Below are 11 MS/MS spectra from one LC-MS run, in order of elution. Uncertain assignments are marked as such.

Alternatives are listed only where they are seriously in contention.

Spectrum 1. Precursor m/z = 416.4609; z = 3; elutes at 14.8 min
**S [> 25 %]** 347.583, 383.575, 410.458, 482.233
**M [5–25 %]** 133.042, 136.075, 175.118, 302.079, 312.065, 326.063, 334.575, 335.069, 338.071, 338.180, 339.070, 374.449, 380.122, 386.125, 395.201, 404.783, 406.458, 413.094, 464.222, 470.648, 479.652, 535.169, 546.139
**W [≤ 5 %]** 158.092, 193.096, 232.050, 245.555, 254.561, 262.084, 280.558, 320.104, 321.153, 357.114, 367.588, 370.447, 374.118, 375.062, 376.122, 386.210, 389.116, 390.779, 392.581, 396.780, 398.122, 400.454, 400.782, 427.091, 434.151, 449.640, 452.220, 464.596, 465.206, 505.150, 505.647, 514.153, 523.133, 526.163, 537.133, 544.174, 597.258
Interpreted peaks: 482.23 -> y4; 410.46 -> p-H2O(3+); 395.20 -> y3; 136.08 -> imm(Y); 175.12 -> y1; 133.04 -> a1; 535.17 -> y8-H2O(2+); 338.18 -> y2; 464.22 -> y4-H2O; 158.09 -> y1-NH3; 544.17 -> y8(2+); 597.26 -> y5; 321.15 -> y2-NH3; 465.21 -> y4-NH3
Putative peptide: C[Carbamidomethyl]EYC[Carbamidomethyl]DSGYR, carrying a calcium ion in place of two protons (+37.947 Da) at an undetermined site
Confidence: high

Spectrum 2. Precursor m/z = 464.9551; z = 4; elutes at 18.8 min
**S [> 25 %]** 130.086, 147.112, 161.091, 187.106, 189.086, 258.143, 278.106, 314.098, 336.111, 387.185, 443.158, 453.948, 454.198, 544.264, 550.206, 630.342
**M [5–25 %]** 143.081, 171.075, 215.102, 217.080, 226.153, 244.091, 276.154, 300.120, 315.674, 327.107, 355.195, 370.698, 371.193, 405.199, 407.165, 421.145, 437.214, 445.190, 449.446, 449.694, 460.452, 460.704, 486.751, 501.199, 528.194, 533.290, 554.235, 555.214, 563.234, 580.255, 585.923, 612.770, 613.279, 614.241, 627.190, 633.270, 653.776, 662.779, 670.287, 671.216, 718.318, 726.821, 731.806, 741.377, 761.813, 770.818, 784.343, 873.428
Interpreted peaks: 630.34 -> y5; 187.11 -> DV-CO internal; 161.09 -> a2; 130.09 -> y1-NH3; 147.11 -> y1; 189.09 -> b2; 258.14 -> y2-H2O; 387.19 -> y3-H2O; 276.15 -> y2; 873.43 -> y7; 371.19 -> y6-NH3(2+); 460.70 -> p-NH3(4+); 215.10 -> DV internal; 486.75 -> y8(2+); 226.15 -> PK internal; 670.29 -> y11(2+); 612.77 -> y10(2+); 726.82 -> b13(2+); 437.21 -> y7(2+); 370.70 -> y6-H2O(2+); 741.38 -> y6-NH3; 405.20 -> y3; 784.34 -> y13(2+); 460.45 -> p-H2O(4+); 563.23 -> y9(2+); 315.67 -> y5(2+); 554.24 -> y9-H2O(2+); 633.27 -> b6; 171.08 -> b2-H2O; 585.92 -> y15(3+); 217.08 -> TD internal; 718.32 -> y12-NH3(2+); 533.29 -> y4; 445.19 -> TDLD internal; 355.20 -> PKE internal; 244.09 -> DQ internal
Putative peptide: TSTDLDVDVDQPKEEK + a calcium ion in place of two protons (+37.947 Da) (site open)
Confidence: high

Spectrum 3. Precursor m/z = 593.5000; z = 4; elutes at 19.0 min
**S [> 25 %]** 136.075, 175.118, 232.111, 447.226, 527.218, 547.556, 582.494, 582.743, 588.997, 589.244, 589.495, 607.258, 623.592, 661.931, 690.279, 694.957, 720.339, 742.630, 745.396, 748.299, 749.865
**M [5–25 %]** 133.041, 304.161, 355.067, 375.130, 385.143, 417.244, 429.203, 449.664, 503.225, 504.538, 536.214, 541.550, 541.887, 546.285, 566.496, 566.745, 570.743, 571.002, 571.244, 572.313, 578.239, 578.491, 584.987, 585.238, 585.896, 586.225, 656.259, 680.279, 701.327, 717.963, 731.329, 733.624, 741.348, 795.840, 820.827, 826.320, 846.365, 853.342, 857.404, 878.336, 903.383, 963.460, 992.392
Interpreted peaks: 589.50 -> p-NH3(4+)+i; 589.24 -> p-NH3(4+); 748.30 -> y18(3+); 607.26 -> y5; 694.96 -> y17(3+); 720.34 -> y6; 447.23 -> y4; 547.56 -> y13(3+); 623.59 -> y15(3+); 661.93 -> y16(3+); 175.12 -> y1; 589.00 -> p-H2O(4+); 731.33 -> b6; 826.32 -> b13(2+); 503.23 -> b4; 857.40 -> y7; 586.23 -> y14(3+)+i; 992.39 -> y16(2+); 820.83 -> y13(2+); 429.20 -> y7(2+); 375.13 -> C[Carbamidomethyl]VD internal; 878.34 -> y14(2+); 133.04 -> imm(C(cam)); 449.66 -> b7(2+); 585.90 -> y14(3+)
Putative peptide: KC[Carbamidomethyl]VDIDEC[Carbamidomethyl]TQVQHLC[Carbamidomethyl]SQGR + a calcium ion in place of two protons (+37.947 Da) (site open)
Confidence: high

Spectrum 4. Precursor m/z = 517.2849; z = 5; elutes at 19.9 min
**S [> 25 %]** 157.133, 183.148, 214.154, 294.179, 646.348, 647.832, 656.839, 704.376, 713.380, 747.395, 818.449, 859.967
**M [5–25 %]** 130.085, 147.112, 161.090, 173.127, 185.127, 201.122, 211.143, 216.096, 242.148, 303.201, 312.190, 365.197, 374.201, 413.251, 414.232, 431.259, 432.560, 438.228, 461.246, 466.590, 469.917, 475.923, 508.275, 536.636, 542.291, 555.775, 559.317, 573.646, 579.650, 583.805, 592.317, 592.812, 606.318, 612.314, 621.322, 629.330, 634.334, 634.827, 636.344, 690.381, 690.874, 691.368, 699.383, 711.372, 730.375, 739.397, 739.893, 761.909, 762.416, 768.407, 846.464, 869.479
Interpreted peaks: 747.40 -> y7; 646.35 -> y6; 713.38 -> b13(2+); 294.18 -> TLP-H2O internal; 704.38 -> b13-H2O(2+); 647.83 -> b12-H2O(2+); 656.84 -> b12(2+); 214.15 -> a3; 859.97 -> b16-H2O(2+); 183.15 -> LP-CO internal; 157.13 -> a2; 818.45 -> b15(2+); 559.32 -> y5; 431.26 -> y4; 542.29 -> y5-NH3; 147.11 -> y1; 508.28 -> b14(3+); 303.20 -> y3; 475.92 -> b13(3+); 312.19 -> TLP internal; 374.20 -> y7(2+); 414.23 -> y4-NH3; 606.32 -> b11(2+); 846.46 -> y8; 438.23 -> b12(3+); 130.09 -> y1-NH3; 185.13 -> b2; 211.14 -> LP internal; 730.38 -> y7-NH3; 636.34 -> b6; 365.20 -> y7-H2O(2+); 413.25 -> y4-H2O; 216.10 -> SQ internal; 762.42 -> b14(2+)+i; 173.13 -> TV-CO internal; 579.65 -> b16(3+); 242.15 -> b3; 201.12 -> TV internal; 761.91 -> b14(2+)
Putative peptide: ALGTH[Carbamidomethyl]VIHSTHTLPLTVTSQQGVK
Confidence: low
Other candidates: [Carbamidomethyl]-ALGTHVIHSTHTLPLTVTSQQGVK, very low; ALGTHVIHSTH[Carbamidomethyl]TLPLTVTSQQGVK, very low; ALGTHVIH[Carbamidomethyl]STHTLPLTVTSQQGVK, very low

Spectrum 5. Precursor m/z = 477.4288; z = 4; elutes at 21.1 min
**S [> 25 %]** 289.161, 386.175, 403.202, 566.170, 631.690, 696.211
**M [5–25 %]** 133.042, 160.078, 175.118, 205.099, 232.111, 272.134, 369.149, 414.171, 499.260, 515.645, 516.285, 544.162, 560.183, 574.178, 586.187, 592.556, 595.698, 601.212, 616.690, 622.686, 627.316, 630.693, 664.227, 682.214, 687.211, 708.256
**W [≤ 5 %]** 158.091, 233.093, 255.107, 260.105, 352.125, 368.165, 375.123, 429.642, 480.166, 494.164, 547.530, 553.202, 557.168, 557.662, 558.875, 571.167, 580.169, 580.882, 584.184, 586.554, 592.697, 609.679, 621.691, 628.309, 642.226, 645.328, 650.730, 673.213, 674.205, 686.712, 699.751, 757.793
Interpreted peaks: 403.20 -> y3; 386.18 -> y3-NH3; 289.16 -> y2; 516.29 -> y4; 175.12 -> y1; 272.13 -> y2-NH3; 205.10 -> a2; 627.32 -> y5-H2O; 601.21 -> y9(2+); 133.04 -> imm(C(cam)); 232.11 -> C[Carbamidomethyl]V-CO internal; 708.26 -> y11(2+); 499.26 -> y4-NH3; 628.31 -> y5-NH3; 158.09 -> y1-NH3; 757.79 -> y12(2+); 642.23 -> y10-NH3(2+); 699.75 -> y11-NH3(2+); 645.33 -> y5; 233.09 -> b2; 260.11 -> C[Carbamidomethyl]V internal; 592.70 -> y9-NH3(2+)
Putative peptide: MTC[Carbamidomethyl]VDVNEC[Carbamidomethyl]DELNNR with a calcium ion in place of two protons (+37.947 Da) (unlocalised)
Confidence: high

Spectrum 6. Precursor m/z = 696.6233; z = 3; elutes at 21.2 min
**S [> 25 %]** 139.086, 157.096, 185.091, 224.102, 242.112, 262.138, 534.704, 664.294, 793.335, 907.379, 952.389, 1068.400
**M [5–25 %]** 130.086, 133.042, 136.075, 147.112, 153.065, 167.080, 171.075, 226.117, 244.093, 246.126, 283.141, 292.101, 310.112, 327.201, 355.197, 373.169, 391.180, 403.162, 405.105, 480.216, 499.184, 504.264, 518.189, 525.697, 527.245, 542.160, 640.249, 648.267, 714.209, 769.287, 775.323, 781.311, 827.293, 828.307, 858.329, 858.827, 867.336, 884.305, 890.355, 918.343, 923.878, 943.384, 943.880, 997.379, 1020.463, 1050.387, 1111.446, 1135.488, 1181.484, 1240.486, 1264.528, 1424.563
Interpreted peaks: 157.10 -> a2; 952.39 -> y16(2+); 907.38 -> y7; 185.09 -> b2; 1068.40 -> b10; 262.14 -> y2; 242.11 -> b3; 793.34 -> y6; 224.10 -> b3-H2O; 534.70 -> b10(2+); 867.34 -> y14(2+); 373.17 -> y3-H2O; 327.20 -> a4; 781.31 -> y12(2+); 1424.56 -> b13; 391.18 -> y3; 147.11 -> y1; 504.26 -> y4; 1135.49 -> y9; 1264.53 -> y10; 1020.46 -> y8; 943.88 -> y16-NH3(2+); 525.70 -> b10-H2O(2+); 133.04 -> imm(C(cam)); 167.08 -> b2-H2O; 1181.48 -> b11; 130.09 -> y1-NH3; 923.88 -> y15(2+); 858.83 -> y14-NH3(2+); 890.36 -> y7-NH3; 943.38 -> y16-H2O(2+); 775.32 -> y6-H2O; 310.11 -> GDH internal; 244.09 -> NE internal; 518.19 -> C[Carbamidomethyl]EDI internal; 355.20 -> b4; 542.16 -> DHC[Carbamidomethyl]E internal; 527.25 -> b6; 403.16 -> EC[Carbamidomethyl]L internal; 1050.39 -> b10-H2O; 405.11 -> C[Carbamidomethyl]ED internal; 858.33 -> y14-H2O(2+); 648.27 -> b12(2+)
Putative peptide: [Delta:H(2)C(2)]-ASGLGDHC[Carbamidomethyl]EDINEC[Carbamidomethyl]LEDK
Confidence: moderate

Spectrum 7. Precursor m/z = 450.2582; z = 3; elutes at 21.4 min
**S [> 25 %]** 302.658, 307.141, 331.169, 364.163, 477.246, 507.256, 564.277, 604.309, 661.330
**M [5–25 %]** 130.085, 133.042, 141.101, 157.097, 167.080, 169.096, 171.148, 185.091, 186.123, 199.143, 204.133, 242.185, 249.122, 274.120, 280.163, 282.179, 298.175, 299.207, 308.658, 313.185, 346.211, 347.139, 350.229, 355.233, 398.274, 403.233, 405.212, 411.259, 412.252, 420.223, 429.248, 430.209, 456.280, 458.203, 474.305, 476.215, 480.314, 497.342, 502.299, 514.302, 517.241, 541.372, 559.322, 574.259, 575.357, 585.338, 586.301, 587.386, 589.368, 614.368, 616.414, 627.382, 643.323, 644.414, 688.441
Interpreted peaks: 604.31 -> y5; 302.66 -> y5(2+); 307.14 -> y2; 507.26 -> y4; 497.34 -> b4; 141.10 -> b2-H2O(2+); 420.22 -> y3; 644.41 -> b5; 282.18 -> b2-NH3; 458.20 -> PSIC[Carbamidomethyl] internal; 398.27 -> b3; 627.38 -> b5-NH3; 133.04 -> imm(C(cam)); 474.31 -> KVVF internal; 280.16 -> PSI-H2O internal; 299.21 -> b2; 586.30 -> y5-H2O; 130.09 -> y1-NH3; 480.31 -> b4-NH3; 346.21 -> VVF internal; 298.18 -> PSI internal; 616.41 -> a5
Putative peptide: [Carbamidomethyl]-IKVVFTPSIC[Carbamidomethyl]K
Confidence: low
Other candidates: IK[Carbamidomethyl]VVFTPSIC[Carbamidomethyl]K, very low

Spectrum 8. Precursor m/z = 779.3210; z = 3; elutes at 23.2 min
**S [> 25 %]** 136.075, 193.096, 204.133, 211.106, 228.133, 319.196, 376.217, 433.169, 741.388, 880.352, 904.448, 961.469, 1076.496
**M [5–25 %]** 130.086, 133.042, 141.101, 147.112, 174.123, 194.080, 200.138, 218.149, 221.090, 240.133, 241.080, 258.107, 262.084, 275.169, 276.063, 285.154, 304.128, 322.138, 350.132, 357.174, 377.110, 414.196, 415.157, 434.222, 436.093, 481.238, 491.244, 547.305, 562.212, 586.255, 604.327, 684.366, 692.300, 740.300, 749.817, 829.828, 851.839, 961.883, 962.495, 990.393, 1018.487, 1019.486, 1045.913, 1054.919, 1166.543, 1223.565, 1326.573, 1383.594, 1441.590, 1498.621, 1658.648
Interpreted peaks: 228.13 -> b2; 136.08 -> imm(Y); 211.11 -> b2-NH3; 741.39 -> y6; 961.47 -> y8; 1076.50 -> y9; 880.35 -> y14(2+); 904.45 -> y7; 193.10 -> GY-CO internal; 319.20 -> y3; 829.83 -> y13(2+); 1498.62 -> y12; 1223.57 -> y10; 434.22 -> y4; 547.31 -> y5; 377.11 -> TC[Carbamidomethyl]D internal; 1383.59 -> y11; 357.17 -> b3; 258.11 -> QE internal; 990.39 -> y16(2+); 147.11 -> y1; 276.06 -> C[Carbamidomethyl]D internal; 130.09 -> y1-NH3; 1045.91 -> y17-H2O(2+); 692.30 -> y11(2+); 1658.65 -> y13; 1054.92 -> y17(2+); 262.08 -> TC[Carbamidomethyl] internal; 133.04 -> imm(C(cam)); 414.20 -> b4; 749.82 -> y12(2+); 436.09 -> C[Carbamidomethyl]DC[Carbamidomethyl] internal; 481.24 -> y8(2+); 322.14 -> GYT internal; 961.88 -> y15(2+); 200.14 -> a2; 304.13 -> GYT-H2O internal; 218.15 -> y2; 350.13 -> EGY internal; 221.09 -> GY internal; 586.26 -> YH[Carbamidomethyl]LD internal
Putative peptide: VQEGYTC[Carbamidomethyl]DC[Carbamidomethyl]FDGYH[Carbamidomethyl]LDTAK
Confidence: moderate
Other candidates: VQEGYTC[Carbamidomethyl]DC[Carbamidomethyl]FDGYHLD[Carbamidomethyl]TAK, very low

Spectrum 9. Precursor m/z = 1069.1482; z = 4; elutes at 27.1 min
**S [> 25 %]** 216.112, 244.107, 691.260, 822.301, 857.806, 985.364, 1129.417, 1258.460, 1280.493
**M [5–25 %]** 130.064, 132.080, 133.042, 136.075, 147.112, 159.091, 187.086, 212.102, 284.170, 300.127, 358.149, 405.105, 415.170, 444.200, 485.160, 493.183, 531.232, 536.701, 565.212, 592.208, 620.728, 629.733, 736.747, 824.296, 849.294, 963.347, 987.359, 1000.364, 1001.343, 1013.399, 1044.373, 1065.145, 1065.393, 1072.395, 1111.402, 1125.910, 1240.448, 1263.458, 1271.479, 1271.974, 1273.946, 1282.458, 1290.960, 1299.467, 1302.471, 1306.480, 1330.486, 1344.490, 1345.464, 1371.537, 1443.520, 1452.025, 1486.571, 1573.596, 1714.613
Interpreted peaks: 1129.42 -> y9; 244.11 -> b2; 1258.46 -> y10; 822.30 -> y6; 691.26 -> y5; 216.11 -> a2; 985.36 -> y7; 1072.40 -> y8; 565.21 -> y9(2+); 531.23 -> y4; 1240.45 -> y10-H2O; 136.08 -> imm(Y); 1371.54 -> y11; 1299.47 -> y22(2+); 415.17 -> b4; 284.17 -> y2; 629.73 -> y10(2+); 444.20 -> y3; 133.04 -> imm(C(cam)); 358.15 -> b3; 1111.40 -> y9-H2O; 405.11 -> DEC[Carbamidomethyl] internal; 300.13 -> NGQ internal; 536.70 -> y8(2+); 159.09 -> imm(W); 493.18 -> y7(2+); 1290.96 -> y22-NH3(2+); 620.73 -> y10-H2O(2+); 147.11 -> y1
Putative peptide: GWNGQC[Carbamidomethyl]LDVDEC[Carbamidomethyl]LEP[Oxidation]NVC[Carbamidomethyl]ANGDC[Carbamidomethyl]SNLEGSYMC[Carbamidomethyl]SC[Carbamidomethyl]HK with a sodium ion in place of a proton (+21.982 Da) (unlocalised)
Confidence: low

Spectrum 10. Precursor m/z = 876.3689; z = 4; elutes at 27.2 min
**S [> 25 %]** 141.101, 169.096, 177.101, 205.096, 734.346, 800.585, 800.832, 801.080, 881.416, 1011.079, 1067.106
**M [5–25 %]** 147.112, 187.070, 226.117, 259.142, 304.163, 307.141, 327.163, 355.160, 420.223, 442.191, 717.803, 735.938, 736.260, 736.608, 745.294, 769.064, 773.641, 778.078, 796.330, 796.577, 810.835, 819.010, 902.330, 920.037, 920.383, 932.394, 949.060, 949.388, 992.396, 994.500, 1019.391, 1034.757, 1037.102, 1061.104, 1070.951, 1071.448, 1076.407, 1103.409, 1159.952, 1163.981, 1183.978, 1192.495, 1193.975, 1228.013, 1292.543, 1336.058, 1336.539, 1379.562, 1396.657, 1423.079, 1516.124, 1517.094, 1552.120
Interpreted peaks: 205.10 -> b2; 177.10 -> a2; 801.08 -> y29(4+)+2i; 800.83 -> y29(4+)+i; 1067.11 -> y29(3+); 800.59 -> y29(4+); 881.42 -> y7; 169.10 -> PA internal; 141.10 -> PA-CO internal; 734.35 -> y6; 1011.08 -> y27(3+); 355.16 -> PAGE internal; 304.16 -> b3; 307.14 -> y2; 949.39 -> y25(3+)+i; 1192.50 -> y20(2+); 1034.76 -> y28(3+); 1228.01 -> y21(2+); 994.50 -> y8; 226.12 -> PAG internal; 1423.08 -> y25(2+); 1071.45 -> y17(2+)+i; 949.06 -> y25(3+); 1336.06 -> y23(2+); 442.19 -> PAGES internal; 1183.98 -> y20-NH3(2+); 1516.12 -> y27(2+); 810.84 -> y13(2+); 717.80 -> y11(2+); 1163.98 -> y19(2+); 420.22 -> y3; 1379.56 -> y24(2+); 819.01 -> y21(3+); 187.07 -> GE internal; 932.39 -> y15(2+); 1070.95 -> y17(2+); 1292.54 -> y22(2+); 920.04 -> y24(3+); 147.11 -> y1
Putative peptide: GFVPAGESSSEAGGENYKDADEC[Carbamidomethyl]LLFGQEIC[Carbamidomethyl]K + a calcium ion in place of two protons (+37.947 Da) (site open)
Confidence: high

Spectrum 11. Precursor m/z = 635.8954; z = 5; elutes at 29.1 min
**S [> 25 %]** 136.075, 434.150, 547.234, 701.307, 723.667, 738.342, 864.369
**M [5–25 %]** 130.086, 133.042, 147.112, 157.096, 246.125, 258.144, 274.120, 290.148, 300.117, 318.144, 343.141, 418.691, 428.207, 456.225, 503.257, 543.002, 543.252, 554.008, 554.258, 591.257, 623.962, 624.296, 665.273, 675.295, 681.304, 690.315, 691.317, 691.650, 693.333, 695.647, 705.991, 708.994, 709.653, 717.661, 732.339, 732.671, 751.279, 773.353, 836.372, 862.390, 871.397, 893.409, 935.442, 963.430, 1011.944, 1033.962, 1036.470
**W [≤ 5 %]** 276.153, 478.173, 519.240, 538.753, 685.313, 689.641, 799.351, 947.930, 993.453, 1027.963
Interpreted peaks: 136.08 -> imm(Y); 738.34 -> y19(3+); 864.37 -> b7; 701.31 -> b6; 434.15 -> b3; 547.23 -> b4; 246.13 -> a2; 836.37 -> a7; 147.11 -> y1; 274.12 -> b2; 705.99 -> y18(3+); 935.44 -> a8; 318.14 -> PGY internal; 130.09 -> y1-NH3; 133.04 -> a1; 503.26 -> KPNY internal; 963.43 -> b8; 258.14 -> y2-H2O; 276.15 -> y2; 519.24 -> a4
Putative peptide: C[Carbamidomethyl]LC[Carbamidomethyl]LPGYVPSDKPNYC[Carbamidomethyl]TPLNTALNLEK with a potassium ion in place of a proton (+37.956 Da) (unlocalised)
Confidence: low

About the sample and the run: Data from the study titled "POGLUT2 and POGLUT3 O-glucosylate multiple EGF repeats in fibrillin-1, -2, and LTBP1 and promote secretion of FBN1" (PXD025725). The sample under study is from Homo sapiens. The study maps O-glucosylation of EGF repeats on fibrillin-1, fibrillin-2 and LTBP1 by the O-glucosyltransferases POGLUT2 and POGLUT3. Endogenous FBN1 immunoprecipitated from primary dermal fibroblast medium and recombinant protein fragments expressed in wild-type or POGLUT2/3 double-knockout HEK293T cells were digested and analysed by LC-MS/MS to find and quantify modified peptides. Sample details: strain: HEK293T; material: recombinant protein purified from conditioned medium; genotype: wild type; protein: LTBP1. The sample was digested using trypsin. The fragmentation method was HCD, and the measurements were made on Q Exactive.